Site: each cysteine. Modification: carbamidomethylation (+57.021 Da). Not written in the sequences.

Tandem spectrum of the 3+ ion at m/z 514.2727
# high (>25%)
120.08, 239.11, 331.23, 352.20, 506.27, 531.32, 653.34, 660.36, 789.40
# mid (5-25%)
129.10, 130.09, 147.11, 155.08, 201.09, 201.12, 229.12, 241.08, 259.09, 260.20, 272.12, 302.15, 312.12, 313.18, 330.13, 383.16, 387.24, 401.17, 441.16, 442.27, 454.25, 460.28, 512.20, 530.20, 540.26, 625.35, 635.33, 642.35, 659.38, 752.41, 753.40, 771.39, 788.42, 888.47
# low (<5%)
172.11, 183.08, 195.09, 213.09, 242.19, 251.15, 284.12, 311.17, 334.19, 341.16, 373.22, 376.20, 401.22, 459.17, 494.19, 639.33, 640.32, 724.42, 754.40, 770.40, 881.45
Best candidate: THLPGFVEQ[+0.9840]AEALK
Assignment confidence: 99%
Formula: C70H109N17O22
Matched intensity: 85%
Bonds covered: 11 of 13
Species: Homo sapiens
What each peak is:
  147.11 y1
  260.20 y2
  331.23 y3
  460.28 y4
  531.32 y5
  660.36 y6
  789.40 y7
  888.47 y8
  239.11 b2
  352.20 b3
  506.27 b5
  653.34 b6
  752.41 b7
  881.45 b8
  129.10 y1-18
  130.09 y1-17
  242.19 y2-18
  442.27 y4-18
  642.35 y6-18
  771.39 y7-18
  334.19 b3-18
  635.33 b6-18
  625.35 a6
  724.42 a7
  155.08 int. PG
  201.09 int. Q[+0.9840]A
  201.12 int. VE-28
  229.12 int. VE
  241.08 int. EQ[+0.9840]-18
  251.15 int. HL
  259.09 int. EQ[+0.9840]
  272.12 int. AEA
  302.15 int. PGF
  312.12 int. EQ[+0.9840]A-18
  330.13 int. EQ[+0.9840]A
  401.17 int. Q[+0.9840]AEA
  401.22 int. PGFV
  459.17 int. EQ[+0.9840]AE
  120.08 imm(F)

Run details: Taxonomy: Homo sapiens. Enzyme used for proteolysis: trypsin. Fragmentation method: HCD.